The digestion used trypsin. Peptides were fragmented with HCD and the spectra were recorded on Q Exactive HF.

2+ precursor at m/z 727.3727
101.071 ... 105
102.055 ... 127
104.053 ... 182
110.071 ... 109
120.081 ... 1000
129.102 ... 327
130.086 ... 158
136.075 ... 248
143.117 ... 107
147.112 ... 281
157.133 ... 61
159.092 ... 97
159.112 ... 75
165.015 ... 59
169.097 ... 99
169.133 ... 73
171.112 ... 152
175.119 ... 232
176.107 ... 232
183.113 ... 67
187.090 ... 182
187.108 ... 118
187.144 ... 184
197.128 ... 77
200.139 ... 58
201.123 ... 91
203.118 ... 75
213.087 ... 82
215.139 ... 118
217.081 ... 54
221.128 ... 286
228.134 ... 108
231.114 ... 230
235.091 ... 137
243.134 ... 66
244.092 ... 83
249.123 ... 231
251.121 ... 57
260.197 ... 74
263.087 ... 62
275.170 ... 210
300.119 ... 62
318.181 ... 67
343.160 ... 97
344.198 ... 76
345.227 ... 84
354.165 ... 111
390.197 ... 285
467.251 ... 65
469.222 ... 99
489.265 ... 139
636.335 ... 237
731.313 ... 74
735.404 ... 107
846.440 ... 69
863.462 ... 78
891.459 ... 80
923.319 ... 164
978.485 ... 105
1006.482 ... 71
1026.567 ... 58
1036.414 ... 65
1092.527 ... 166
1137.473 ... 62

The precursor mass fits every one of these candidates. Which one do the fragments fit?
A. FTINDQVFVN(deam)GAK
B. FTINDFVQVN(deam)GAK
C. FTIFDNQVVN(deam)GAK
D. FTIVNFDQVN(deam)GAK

Answer: A (FTINDQVFVN(deam)GAK). Ion types: b and y; matched: 10 for A, 8 for B, 6 for C and 6 for D.

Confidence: 0.99
Peaks accounted for:
- Imm-F, 120.081
- y1-H2O, 129.102
- a2, 221.128
- y4, 390.197
- y1, 147.112
- y6, 636.335
- b2, 249.123
- b2-H2O, 231.114
- y3, 275.170
- int(TI-CO), 187.144
- y10, 1092.527
- y1-NH3, 130.086
- y5, 489.265
- int(TI), 215.139
- int(IN), 228.134
- y7, 735.404
- Imm-Q, 101.071
- y9, 978.485
- int(IND), 343.160
- y2-NH3, 201.123
- int(DQ), 244.092
- y8, 863.462
- int(TI-H2O), 197.128
- b3-H2O, 344.198
- y8-NH3, 846.440
- y2-H2O, 200.139